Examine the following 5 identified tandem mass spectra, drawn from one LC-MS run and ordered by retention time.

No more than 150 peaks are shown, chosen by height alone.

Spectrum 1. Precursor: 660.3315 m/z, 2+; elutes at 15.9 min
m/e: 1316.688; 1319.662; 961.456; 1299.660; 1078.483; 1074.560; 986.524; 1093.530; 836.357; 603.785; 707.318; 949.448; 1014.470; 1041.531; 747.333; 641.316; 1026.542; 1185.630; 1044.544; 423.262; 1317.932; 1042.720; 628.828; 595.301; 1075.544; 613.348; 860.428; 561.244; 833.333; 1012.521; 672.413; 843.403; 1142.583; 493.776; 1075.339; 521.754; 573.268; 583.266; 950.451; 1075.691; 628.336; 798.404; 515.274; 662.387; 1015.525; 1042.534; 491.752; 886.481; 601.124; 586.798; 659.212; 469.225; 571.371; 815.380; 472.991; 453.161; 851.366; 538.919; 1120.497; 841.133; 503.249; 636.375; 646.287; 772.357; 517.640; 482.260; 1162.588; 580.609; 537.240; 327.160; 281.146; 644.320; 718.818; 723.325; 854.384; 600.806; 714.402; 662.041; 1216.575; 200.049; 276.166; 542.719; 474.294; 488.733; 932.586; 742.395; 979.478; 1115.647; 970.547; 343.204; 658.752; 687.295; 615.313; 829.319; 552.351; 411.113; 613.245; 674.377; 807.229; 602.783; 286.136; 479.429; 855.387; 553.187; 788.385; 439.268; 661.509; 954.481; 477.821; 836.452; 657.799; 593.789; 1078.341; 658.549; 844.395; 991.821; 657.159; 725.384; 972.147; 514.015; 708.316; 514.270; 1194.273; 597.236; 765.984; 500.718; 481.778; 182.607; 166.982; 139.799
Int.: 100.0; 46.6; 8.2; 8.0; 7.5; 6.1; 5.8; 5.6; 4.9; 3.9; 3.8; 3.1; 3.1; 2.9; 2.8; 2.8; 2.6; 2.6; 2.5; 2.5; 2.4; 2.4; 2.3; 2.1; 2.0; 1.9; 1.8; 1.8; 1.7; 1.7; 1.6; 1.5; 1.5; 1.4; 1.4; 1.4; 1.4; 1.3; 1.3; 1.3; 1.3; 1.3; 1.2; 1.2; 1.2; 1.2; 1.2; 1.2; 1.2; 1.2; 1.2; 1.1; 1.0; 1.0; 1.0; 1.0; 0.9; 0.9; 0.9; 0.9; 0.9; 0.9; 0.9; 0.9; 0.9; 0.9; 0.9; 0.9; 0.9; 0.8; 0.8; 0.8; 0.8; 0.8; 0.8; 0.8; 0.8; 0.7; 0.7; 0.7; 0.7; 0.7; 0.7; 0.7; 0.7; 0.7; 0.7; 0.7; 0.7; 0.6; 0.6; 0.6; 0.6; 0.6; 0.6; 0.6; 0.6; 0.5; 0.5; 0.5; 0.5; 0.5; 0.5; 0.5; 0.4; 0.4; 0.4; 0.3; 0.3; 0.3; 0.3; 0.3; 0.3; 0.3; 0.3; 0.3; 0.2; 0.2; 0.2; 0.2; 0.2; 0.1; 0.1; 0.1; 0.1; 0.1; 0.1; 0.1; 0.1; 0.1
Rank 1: IKELEEM[Oxidation]QQR (confidence 90%)
Annotation: y4-CH4SO at 514.27; y4-NH3 at 561.24; b9^2 at 573.27; y9^2 at 603.79; b5 at 613.35; precursor-CH4SO^2 at 628.34; y5 at 707.32; y5 isotope at 708.32; a6 at 714.40; b6-NH3 at 725.38; b6 at 742.40; y6-CH4SO at 772.36; y6 at 836.36; y7 at 949.45; y7 isotope at 950.45; y8 at 1078.48; y9-CH4SO at 1142.58; precursor at 1319.66

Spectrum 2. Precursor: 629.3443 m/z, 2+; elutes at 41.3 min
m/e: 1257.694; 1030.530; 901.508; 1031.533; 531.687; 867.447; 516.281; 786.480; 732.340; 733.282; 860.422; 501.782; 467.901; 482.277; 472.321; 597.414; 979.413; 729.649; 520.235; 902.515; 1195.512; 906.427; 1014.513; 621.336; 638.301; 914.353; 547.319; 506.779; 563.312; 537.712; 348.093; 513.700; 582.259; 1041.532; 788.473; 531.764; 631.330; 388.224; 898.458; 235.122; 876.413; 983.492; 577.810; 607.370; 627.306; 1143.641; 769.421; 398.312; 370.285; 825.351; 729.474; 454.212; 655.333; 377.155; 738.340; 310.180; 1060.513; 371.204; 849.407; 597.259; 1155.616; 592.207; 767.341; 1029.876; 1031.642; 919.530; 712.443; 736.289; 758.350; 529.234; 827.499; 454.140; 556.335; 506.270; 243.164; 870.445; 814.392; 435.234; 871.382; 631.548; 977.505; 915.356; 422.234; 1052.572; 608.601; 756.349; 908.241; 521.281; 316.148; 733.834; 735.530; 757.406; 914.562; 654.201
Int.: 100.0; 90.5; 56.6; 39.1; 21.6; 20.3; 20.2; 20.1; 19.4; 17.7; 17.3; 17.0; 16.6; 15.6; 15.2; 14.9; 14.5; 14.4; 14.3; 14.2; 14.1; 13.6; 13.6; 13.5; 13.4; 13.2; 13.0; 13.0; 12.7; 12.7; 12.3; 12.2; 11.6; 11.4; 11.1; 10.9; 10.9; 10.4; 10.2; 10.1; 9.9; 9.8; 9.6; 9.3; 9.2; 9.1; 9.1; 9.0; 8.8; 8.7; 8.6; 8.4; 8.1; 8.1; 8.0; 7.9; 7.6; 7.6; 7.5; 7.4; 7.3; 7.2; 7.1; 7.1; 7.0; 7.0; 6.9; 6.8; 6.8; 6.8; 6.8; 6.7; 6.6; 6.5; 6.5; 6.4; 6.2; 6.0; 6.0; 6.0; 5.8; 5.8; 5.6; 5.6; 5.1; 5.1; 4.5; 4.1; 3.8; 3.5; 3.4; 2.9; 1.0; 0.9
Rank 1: NLEDGINNLKK (confidence 90%)
Annotation: y3-H2O at 370.29; y9-H2O^2 at 506.78; b5 at 529.23; y10-H2O^2 at 563.31; y6-NH3 at 712.44; y6 at 729.47; b7-H2O at 738.34; b7 at 756.35; y7 at 786.48; y8 at 901.51; y8 isotope at 902.52; b9 at 983.49; y10 at 1143.64

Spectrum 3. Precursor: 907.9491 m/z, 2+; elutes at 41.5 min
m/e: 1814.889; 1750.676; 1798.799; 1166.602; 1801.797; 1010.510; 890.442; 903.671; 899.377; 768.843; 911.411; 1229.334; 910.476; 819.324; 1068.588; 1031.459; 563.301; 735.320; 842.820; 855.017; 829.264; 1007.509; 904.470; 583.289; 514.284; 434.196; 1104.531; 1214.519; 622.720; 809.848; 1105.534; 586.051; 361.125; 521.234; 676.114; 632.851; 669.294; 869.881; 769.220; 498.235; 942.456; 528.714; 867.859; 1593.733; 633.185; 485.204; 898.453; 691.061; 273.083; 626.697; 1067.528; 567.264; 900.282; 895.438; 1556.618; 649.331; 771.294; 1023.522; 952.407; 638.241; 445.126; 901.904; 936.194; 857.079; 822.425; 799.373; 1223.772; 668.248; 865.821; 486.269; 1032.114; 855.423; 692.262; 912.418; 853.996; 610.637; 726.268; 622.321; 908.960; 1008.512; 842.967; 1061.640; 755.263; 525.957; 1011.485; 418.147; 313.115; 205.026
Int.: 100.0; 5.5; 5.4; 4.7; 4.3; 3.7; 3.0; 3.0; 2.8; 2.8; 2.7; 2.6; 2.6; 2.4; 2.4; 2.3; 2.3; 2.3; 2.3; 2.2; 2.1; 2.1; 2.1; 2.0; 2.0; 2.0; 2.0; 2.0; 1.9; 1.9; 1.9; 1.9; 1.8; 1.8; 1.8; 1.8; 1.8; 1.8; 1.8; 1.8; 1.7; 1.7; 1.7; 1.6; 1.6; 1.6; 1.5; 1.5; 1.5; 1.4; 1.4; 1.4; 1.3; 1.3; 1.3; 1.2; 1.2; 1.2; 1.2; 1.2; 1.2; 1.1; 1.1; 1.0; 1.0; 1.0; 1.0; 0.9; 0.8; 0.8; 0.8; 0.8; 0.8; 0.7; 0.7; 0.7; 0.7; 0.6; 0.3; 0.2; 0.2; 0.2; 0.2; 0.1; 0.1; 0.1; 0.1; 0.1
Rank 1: NKDKYVGVSSDSVGGFR (confidence 90%)
Annotation: b4 at 486.27; b5 at 649.33; y9 at 911.41; y9 isotope at 912.42; y10 at 1010.51; y11 at 1067.53; y12 at 1166.60

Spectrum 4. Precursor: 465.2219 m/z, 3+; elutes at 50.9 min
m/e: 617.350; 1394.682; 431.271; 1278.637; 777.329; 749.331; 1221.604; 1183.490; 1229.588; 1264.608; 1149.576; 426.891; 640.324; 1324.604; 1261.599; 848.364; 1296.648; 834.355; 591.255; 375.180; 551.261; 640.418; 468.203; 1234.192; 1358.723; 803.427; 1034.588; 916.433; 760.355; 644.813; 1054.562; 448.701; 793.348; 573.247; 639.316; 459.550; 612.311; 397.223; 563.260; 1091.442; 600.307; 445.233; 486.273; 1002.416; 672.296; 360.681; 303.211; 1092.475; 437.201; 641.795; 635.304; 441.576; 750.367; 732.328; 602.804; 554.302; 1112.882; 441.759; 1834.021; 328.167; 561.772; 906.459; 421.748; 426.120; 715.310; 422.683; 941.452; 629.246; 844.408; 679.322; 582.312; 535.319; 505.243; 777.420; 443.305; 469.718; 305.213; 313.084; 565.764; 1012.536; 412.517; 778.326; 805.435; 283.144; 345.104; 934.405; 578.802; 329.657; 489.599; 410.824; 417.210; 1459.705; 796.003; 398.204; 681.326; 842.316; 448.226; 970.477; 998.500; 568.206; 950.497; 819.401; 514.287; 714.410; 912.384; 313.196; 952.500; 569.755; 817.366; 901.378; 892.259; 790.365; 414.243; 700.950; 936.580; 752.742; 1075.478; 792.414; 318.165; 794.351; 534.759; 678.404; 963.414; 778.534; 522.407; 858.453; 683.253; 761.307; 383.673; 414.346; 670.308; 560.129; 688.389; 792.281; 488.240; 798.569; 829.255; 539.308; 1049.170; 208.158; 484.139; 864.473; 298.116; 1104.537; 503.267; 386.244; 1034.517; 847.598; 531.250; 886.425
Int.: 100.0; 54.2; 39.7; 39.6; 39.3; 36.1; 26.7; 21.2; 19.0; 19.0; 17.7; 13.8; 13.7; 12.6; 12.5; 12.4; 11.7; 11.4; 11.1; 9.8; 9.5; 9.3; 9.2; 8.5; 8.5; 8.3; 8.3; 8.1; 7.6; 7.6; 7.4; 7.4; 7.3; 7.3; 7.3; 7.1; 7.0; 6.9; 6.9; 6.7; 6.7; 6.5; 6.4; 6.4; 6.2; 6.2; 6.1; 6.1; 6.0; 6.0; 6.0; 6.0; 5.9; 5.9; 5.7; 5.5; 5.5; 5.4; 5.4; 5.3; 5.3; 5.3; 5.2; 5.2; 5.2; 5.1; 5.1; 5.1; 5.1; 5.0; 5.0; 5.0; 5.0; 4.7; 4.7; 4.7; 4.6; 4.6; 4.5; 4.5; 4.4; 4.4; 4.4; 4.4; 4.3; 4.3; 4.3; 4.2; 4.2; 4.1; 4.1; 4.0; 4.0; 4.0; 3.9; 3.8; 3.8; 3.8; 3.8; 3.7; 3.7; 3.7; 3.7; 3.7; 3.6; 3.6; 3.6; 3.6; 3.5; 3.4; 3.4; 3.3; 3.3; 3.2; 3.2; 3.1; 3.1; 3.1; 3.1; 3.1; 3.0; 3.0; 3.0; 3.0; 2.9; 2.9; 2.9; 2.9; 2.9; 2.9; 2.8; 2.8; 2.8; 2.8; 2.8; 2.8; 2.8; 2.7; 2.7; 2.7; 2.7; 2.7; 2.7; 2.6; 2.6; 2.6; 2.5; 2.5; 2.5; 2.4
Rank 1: DGDRFWWQKR (confidence 90%)
Annotation: y2 at 303.21; y3-NH3 at 414.24; y3 at 431.27; precursor-NH3^3 at 459.55; b5 at 591.26; y8-NH3^2 at 602.80; y4 at 617.35; a6 at 749.33; b6 at 777.33; b6 isotope at 778.33; y5 at 803.43; y6 at 950.50; b7 at 963.41; y9 at 1278.64

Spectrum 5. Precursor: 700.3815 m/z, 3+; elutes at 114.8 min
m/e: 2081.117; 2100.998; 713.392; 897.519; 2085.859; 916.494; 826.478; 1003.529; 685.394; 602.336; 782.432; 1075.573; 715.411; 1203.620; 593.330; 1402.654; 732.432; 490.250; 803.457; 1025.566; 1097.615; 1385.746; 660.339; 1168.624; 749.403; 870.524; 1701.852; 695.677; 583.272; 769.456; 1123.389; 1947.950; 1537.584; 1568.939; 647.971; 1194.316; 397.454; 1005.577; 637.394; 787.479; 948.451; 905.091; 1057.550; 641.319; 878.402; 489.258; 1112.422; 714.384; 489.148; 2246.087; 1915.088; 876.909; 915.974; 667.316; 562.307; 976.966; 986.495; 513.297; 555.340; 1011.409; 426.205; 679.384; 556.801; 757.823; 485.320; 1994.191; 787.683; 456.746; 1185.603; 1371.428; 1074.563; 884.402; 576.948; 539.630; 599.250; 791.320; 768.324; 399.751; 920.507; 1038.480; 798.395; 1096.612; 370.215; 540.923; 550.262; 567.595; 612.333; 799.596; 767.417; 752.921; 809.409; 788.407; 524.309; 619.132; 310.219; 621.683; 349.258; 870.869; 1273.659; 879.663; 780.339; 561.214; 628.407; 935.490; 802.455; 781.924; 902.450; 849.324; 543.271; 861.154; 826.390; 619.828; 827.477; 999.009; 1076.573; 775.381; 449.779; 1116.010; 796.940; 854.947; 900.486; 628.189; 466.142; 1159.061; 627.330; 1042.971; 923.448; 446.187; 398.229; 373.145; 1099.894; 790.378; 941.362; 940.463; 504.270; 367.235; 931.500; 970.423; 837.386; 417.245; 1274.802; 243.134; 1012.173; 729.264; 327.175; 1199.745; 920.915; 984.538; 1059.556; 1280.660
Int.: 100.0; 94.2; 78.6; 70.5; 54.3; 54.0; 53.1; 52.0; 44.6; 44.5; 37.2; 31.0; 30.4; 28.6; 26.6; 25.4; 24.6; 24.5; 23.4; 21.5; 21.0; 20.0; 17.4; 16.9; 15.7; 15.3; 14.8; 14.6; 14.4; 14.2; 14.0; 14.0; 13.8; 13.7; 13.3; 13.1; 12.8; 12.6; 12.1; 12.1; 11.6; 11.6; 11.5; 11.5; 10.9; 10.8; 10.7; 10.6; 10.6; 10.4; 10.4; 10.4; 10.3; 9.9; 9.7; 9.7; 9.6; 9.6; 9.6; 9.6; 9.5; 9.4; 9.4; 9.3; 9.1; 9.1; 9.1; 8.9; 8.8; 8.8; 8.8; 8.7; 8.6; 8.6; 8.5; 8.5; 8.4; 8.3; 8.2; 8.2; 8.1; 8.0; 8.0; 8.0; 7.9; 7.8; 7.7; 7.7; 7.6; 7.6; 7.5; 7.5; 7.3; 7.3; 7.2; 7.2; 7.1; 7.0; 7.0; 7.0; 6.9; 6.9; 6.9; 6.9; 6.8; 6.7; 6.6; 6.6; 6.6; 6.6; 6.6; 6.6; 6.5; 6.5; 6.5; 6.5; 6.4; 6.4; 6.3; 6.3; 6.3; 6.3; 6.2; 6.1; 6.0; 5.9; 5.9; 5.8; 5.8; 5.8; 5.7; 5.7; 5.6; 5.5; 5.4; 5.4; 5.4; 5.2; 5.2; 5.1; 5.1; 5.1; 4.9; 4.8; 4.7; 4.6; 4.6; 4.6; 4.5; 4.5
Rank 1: GRVSIAELAQASNSLIAWGR (confidence 90%)
Annotation: y4 at 489.26; b10^2 at 513.30; y5 at 602.34; a7 at 685.39; b7 at 713.39; y6 at 715.41; b15^2 at 749.40; b16-H2O^2 at 796.94; y7 at 802.46; b8 at 826.48; b8 isotope at 827.48; b9 at 897.52; y8 at 916.49; y9-NH3 at 986.50; y9 at 1003.53; b10 at 1025.57; y10-NH3 at 1057.55; y10 at 1074.56; b11 at 1096.61; y11-NH3 at 1185.60; y12 at 1273.66; b13-NH3 at 1280.66

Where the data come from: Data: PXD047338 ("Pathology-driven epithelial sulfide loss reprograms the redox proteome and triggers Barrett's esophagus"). Biological source: Homo sapiens. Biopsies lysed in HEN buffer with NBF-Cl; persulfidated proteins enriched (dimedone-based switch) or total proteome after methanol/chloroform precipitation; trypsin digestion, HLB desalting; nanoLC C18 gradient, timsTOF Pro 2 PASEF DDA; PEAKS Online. Sample details: material: esophageal biopsy. Digest: trypsin. The experiment used timsTOF Pro 2 as its mass spectrometer.